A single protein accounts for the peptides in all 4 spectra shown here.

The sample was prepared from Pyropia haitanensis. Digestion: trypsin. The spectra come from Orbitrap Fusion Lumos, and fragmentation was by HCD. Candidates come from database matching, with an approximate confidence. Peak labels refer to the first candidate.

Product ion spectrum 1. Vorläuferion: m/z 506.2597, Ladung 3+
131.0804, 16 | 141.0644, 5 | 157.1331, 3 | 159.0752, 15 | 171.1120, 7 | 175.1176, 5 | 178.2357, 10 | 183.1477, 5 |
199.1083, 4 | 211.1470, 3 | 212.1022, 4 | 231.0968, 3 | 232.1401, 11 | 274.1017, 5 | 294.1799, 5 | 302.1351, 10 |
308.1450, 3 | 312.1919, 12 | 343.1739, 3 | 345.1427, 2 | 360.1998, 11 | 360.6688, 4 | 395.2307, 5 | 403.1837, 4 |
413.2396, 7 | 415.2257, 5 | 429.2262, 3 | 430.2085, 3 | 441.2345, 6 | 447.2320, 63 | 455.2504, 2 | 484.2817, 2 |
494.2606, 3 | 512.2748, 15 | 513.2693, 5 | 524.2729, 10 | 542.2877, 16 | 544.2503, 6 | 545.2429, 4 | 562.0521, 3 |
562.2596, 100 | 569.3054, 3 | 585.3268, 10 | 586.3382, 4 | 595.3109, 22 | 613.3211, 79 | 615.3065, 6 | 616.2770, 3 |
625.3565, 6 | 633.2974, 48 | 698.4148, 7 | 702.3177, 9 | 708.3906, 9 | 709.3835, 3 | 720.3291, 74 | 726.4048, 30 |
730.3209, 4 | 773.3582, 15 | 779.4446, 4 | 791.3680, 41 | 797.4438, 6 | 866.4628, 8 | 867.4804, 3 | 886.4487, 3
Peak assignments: y1 175.1176, y2 232.1401, y3 360.1998, y4 447.2320, y5 562.2596, y6 633.2974, y7 720.3291, y7^2 360.6688, y8 791.3680, b2 199.1083, b3 312.1919, b4 413.2396, b5 542.2877, b6 613.3211, b7 726.4048, b8 797.4438, y3-NH3 343.1739, y4-H2O 429.2262, y4-NH3 430.2085, y5-H2O 544.2503, y6-H2O^2 308.1450, y7-H2O 702.3177, y8-H2O 773.3582, y9-H2O 886.4487, b3-H2O 294.1799, b4-H2O 395.2307, b5-H2O 524.2729, b6-H2O 595.3109, b7-H2O 708.3906, b9-H2O 866.4628, a2 171.1120, a6 585.3268, a7 698.4148, internal-AS-CO 131.0804, internal-AS 159.0752, internal-TE 231.0968, internal-SAD 274.1017, internal-TEA 302.1351, internal-ASAD 345.1427, internal-PITE 441.2345, internal-PITEA 512.2748, internal-PITEAI 625.3565
Best hit: TPITEAIASADSQGR, 0.99

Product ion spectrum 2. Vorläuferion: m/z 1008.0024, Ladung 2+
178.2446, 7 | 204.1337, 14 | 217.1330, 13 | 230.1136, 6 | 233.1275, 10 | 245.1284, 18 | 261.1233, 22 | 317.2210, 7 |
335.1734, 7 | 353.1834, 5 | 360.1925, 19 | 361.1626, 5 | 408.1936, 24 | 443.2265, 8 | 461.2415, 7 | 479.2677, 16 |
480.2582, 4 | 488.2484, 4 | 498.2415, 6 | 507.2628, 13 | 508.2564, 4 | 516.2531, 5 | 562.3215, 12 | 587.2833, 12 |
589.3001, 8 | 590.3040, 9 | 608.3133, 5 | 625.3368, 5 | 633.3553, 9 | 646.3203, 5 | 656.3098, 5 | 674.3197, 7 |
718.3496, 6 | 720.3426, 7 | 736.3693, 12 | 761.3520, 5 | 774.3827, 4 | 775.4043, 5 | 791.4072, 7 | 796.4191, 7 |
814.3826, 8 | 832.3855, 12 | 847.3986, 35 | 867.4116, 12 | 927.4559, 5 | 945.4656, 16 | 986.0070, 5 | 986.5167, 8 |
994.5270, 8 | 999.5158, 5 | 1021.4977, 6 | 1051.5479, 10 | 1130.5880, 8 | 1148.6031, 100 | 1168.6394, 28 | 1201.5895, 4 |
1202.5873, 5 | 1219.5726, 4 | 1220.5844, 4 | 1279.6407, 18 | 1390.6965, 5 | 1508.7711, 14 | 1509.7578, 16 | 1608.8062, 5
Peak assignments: y2 204.1337, y3 317.2210, y6 562.3215, y7 633.3553, y8 796.4191, y10 994.5270, y11 1051.5479, y12 1148.6031, y13 1279.6407, y15 1508.7711, b2 245.1284, b3 408.1936, b4 507.2628, b5 608.3133, b6 736.3693, b7 867.4116, b9 1021.4977, b11 1219.5726, y12-H2O 1130.5880, b5-H2O 590.3040, b6-H2O 718.3496, b11-H2O 1201.5895, a2 217.1330, a4 479.2677, internal-TQ 230.1136, internal-PY-CO 233.1275, internal-PY 261.1233, internal-PGPT 353.1834, internal-PYV 360.1925, internal-PYVT 461.2415, internal-PGPTYA 587.2833, internal-PYVTQ 589.3001, internal-PYVTQM 720.3426, b11-H2O 13C 1202.5873, b11 13C 1220.5844
Best hit: FPYVTQMPGPTYASSAIGK, 0.99

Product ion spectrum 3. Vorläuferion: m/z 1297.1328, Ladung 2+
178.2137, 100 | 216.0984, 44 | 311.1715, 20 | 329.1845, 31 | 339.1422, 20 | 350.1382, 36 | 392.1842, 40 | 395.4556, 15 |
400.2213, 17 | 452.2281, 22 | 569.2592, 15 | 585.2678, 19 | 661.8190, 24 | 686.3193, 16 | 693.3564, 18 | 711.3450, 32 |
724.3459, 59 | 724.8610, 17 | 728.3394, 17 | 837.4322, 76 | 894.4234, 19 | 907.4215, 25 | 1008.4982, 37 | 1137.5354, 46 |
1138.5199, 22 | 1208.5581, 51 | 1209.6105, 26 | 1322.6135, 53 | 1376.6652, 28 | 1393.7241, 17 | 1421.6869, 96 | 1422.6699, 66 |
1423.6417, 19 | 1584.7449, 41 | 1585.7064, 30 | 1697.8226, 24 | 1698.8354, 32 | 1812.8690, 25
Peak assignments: b4 339.1422, b5 452.2281, b8 724.3459, b9 837.4322, b11 1008.4982, b12 1137.5354, b12^2 569.2592, b13 1208.5581, b14 1322.6135, b14^2 661.8190, b15 1421.6869, b15^2 711.3450, b16 1584.7449, b17 1697.8226, b18 1812.8690, internal-NT 216.0984, internal-INT-H2O 311.1715, internal-INT 329.1845, internal-DYA 350.1382, internal-YLD 392.1842, internal-AINT 400.2213, b17 13C 1698.8354
Best hit: GSHGLSGQIGNEANVYLDYAINTLS, 0.99

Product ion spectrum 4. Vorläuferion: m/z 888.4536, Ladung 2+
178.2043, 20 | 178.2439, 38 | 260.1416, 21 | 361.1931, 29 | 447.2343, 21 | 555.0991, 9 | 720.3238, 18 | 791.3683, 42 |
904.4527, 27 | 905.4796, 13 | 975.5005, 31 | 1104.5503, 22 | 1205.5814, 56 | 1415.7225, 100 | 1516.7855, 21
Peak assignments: y4 447.2343, y8 791.3683, y9 904.4527, y10 975.5005, y12 1205.5814, y14 1415.7225, b2 260.1416, b3 361.1931
Best hit: MKTPITEAIASADSQGR, 0.99

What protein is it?
C-phycocyanin alpha chain (cpcA, Q1XDA9, Pyropia yezoensis).

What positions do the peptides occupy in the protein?
MKTPITEAIASADSQGR (1-17), TPITEAIASADSQGR (3-17), FPYVTQMPGPTYASSAIGK (63-81), GSHGLSGQIGNEANVYLDYAINTLS (138-162).

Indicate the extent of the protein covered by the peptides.
The peptides include 61 of the 162 residues of the protein (38%).